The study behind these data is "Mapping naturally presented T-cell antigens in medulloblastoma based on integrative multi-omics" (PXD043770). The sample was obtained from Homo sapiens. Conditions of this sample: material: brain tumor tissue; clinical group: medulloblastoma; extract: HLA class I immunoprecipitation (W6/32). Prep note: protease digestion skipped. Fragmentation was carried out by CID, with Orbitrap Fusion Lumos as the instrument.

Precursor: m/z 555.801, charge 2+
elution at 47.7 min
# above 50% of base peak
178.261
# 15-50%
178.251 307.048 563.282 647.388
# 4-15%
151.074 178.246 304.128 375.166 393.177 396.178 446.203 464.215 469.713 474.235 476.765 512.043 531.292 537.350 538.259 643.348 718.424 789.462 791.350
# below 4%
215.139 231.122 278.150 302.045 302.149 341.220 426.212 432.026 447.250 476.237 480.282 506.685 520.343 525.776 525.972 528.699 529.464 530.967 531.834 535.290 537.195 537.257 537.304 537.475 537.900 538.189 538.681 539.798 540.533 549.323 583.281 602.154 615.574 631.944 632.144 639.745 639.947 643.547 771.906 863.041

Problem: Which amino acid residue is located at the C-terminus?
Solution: The residue is arginine (R).

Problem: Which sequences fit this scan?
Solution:
* ASYAAVPLYR, 0.99

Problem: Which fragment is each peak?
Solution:
304.13,b3-18
375.17,b4-18
393.18,b4
446.20,b5-18
464.22,b5
476.77,y8(2+)
531.29,y4-17
535.29,a6
563.28,b6
647.39,y5
718.42,y6
789.46,y7

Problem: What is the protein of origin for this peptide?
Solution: Cytochrome c oxidase assembly protein COX11, mitochondrial (COX11, Q9Y6N1), residues 109 to 118.